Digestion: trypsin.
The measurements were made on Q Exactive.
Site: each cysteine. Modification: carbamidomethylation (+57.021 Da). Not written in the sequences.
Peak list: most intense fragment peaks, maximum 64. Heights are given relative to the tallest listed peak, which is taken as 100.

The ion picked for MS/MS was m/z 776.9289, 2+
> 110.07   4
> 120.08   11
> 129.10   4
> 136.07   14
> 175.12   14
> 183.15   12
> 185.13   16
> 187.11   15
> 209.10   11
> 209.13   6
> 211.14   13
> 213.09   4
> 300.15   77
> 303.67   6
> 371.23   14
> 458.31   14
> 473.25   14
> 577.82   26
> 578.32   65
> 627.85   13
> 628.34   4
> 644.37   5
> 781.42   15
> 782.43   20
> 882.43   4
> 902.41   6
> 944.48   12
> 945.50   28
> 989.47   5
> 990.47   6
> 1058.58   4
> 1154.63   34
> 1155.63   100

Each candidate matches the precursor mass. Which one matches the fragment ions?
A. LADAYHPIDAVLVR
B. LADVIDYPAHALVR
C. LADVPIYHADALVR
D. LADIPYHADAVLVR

The answer is C. Ion matches (b and y): 3 for A, 6 for B, 9 for C and 3 for D.

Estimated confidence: confident, 99%
Identified fragments: {"b3": 300.15, "y10": 1154.63, "y10++": 577.82, "b2": 185.13, "y7": 781.42, "y4": 458.31, "Y immonium": 136.07, "y1": 175.12, "y8": 944.48, "y6": 644.37, "H immonium": 110.07}